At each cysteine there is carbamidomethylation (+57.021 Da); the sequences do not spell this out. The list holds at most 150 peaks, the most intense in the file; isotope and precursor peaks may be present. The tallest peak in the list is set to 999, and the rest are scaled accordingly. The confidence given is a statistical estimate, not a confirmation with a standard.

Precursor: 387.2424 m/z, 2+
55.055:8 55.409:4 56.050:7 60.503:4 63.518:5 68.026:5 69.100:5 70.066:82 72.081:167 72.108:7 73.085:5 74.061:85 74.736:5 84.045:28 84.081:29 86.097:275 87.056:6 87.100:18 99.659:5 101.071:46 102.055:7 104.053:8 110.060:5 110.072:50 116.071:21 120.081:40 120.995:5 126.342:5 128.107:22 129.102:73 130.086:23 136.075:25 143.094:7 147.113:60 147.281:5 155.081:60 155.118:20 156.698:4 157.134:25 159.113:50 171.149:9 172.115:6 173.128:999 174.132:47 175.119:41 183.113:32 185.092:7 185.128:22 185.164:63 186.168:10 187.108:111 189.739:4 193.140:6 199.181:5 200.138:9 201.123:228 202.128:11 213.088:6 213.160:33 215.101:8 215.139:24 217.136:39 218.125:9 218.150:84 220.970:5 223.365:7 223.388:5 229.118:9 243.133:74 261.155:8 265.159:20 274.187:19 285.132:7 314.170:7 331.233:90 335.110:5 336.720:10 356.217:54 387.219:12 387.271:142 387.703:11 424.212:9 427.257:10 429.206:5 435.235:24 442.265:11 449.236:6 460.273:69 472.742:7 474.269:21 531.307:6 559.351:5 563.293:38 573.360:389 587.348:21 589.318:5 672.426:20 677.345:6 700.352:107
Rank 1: TVLELAK
ID confidence: 99%
Formula: C35H64N8O11
Monoisotopic mass: 772.4695 Da
Precursor mass error: +1.0 ppm
Cleavages seen: 6 of 6
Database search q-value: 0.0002
Precursor neutral mass: 772.470 Da
Fragment annotation: 173.128 [a2]; 573.360 [y5]; 86.097 [Imm-L/I]; 201.123 [b2]; 72.081 [Imm-V]; 331.233 [y3]; 74.061 [a1]; 218.150 [y2]; 243.133 [LE internal]; 129.102 [y1-H2O]; 460.273 [y4]; 185.164 [VL-CO internal]; 147.113 [y1]; 356.217 [LEL internal]; 174.132 [a2 13C]; 213.160 [VL internal]; 183.113 [b2-H2O]; 84.081 [Imm-K-NH3]; 84.045 [Imm-E-H2O]; 157.134 [LA-CO internal]; 215.139 [LE-CO internal]; 130.086 [y1-NH3]; 185.128 [LA internal]; 672.426 [y6]; 87.100 [Imm-L/I 13C]; 202.128 [b2 13C]; 442.265 [y4-H2O]; 336.720 [y6^2+]; 186.168 [VL-CO internal 13C]; 427.257 [LELA internal]; 200.138 [y2-H2O]; 314.170 [ELA internal]; 102.055 [Imm-E]; 73.085 [Imm-V 13C]

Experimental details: Organism of origin: Arabidopsis thaliana. Experimental condition: strain: Col-0; material: root; treatment: biotin 150 µM, 1 h; extract: streptavidin pull-down of biotinylated proteins. Proteins were proteolysed with trypsin. The instrument in this experiment was Q Exactive HF. The peak lists were processed by MaxQuant, which moves fragments of known charge to their 1+ m/z.